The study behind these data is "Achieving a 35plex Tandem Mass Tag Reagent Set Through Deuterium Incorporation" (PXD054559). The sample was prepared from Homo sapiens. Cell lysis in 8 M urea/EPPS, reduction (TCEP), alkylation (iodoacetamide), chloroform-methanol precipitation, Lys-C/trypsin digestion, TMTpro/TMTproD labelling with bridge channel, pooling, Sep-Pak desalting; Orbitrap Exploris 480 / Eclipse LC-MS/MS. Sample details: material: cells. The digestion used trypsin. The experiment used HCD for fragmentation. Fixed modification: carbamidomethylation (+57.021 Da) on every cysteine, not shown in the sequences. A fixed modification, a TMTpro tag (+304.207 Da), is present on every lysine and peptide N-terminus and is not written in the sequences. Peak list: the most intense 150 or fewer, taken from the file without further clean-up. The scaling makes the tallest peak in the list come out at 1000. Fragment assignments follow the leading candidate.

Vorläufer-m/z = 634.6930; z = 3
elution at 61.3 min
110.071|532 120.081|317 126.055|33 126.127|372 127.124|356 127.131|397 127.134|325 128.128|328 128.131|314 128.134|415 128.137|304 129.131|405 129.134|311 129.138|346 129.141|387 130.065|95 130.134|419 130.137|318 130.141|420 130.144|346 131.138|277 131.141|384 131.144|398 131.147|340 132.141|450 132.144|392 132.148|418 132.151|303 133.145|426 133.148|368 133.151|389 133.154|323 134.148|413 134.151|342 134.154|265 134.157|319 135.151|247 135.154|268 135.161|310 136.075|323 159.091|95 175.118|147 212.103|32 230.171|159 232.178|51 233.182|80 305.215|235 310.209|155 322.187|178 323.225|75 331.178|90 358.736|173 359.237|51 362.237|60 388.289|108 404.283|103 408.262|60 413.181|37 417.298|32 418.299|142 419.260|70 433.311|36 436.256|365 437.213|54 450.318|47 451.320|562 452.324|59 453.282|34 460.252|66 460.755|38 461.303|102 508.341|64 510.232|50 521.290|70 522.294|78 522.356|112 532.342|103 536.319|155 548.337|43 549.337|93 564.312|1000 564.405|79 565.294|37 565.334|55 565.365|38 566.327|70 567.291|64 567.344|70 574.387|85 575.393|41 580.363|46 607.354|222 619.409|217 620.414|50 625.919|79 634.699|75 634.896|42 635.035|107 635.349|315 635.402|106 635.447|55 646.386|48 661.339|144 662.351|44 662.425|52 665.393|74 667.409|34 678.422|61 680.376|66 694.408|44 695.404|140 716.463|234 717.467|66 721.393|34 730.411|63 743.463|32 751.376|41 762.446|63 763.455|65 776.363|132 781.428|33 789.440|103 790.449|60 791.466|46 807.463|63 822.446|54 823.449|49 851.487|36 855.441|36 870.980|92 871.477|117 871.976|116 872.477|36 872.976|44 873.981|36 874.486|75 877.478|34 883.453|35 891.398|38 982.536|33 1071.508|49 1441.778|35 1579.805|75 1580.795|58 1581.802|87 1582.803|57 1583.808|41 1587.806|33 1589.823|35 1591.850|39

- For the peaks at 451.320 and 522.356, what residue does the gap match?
  The gap comes to 71.036. The residue that fits is alanine (A), residue mass 71.037.

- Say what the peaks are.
  126.127 is tag reporter, 127.124 is tag reporter, 127.131 is tag reporter, 127.134 is tag reporter, 128.128 is tag reporter, 128.131 is tag reporter, 128.134 is tag reporter, 128.137 is tag reporter, 129.131 is tag reporter, 129.134 is tag reporter, 129.138 is tag reporter, 129.141 is tag reporter, 130.134 is tag reporter, 130.137 is tag reporter, 130.141 is tag reporter, 130.144 is tag reporter, 131.138 is tag reporter, 131.141 is tag reporter, 131.144 is tag reporter, 131.147 is tag reporter, 132.141 is tag reporter, 132.144 is tag reporter, 132.148 is tag reporter, 132.151 is tag reporter, 133.145 is tag reporter, 133.148 is tag reporter, 133.151 is tag reporter, 133.154 is tag reporter, 134.148 is tag reporter, 134.151 is tag reporter, 134.154 is tag reporter, 134.157 is tag reporter, 135.151 is tag reporter, 135.154 is tag reporter, 135.161 is tag reporter, 159.091 is imm(W), 305.215 is tag ion, 310.209 is y3(2+), 358.736 is y4(2+), 359.237 is y4(2+)+i, 362.237 is b1, 433.311 is y1-H2O, 451.320 is y1, 452.324 is y1+i, 522.356 is y2, 619.409 is y3, 620.414 is y3+i, 716.463 is y4, 717.467 is y4+i

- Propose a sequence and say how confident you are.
  GSDPPWELPPAK
Match probability: 99%
Could also be: none close